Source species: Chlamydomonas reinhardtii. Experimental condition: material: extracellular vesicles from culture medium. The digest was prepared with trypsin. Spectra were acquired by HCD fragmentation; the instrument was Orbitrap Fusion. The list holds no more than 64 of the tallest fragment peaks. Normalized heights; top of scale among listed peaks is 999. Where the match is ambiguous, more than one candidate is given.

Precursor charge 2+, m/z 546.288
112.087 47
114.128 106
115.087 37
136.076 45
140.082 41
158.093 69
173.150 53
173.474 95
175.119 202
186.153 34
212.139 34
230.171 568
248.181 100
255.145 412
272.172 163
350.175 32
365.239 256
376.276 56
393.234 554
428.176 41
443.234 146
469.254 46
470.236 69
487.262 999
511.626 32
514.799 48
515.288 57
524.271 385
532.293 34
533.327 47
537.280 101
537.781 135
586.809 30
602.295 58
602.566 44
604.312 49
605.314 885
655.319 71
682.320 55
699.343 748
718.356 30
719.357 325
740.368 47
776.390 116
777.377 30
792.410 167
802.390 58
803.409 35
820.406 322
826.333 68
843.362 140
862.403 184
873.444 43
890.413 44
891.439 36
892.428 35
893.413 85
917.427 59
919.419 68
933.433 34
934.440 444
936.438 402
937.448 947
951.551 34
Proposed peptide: [+229.1629]-YPDNTPR - near certain
PTMs: a TMT 6/10/11-plex tag on the N-terminus | Chemical formula: C45[13C]4H75N12[15N]O15 | Theoretical neutral mass: 1090.5610 Da | Backbone bonds with an ion: 6 of 6 | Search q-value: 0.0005 | Protein match: Asparagine synthetase [glutamine-hydrolyzing] (CHLRE_01g004300v5, A8JG07) | Position in protein: 492-498 | Species: Chlamydomonas reinhardtii | Precursor neutral mass: 1090.561 Da
Identified fragments: 175.119 = y1, 272.172 = y2, 487.262 = y4, 602.295 = y5, 699.343 = y6, 350.175 = y6++, 393.234 = b1, 605.314 = b3, 719.357 = b4, 820.406 = b5, 158.093 = y1-NH3, 255.145 = y2-NH3, 469.254 = y4-H2O, 470.236 = y4-NH3, 682.320 = y6-NH3, 802.390 = b5-H2O, 365.239 = a1, 792.410 = a5, 537.280 = precursor-H2O++, 428.176 = internal PDNT, 112.087 = immonium R-NH3, 136.076 = immonium Y, 230.171 = cleaved tag, 537.781 = precursor-H2O++ M+1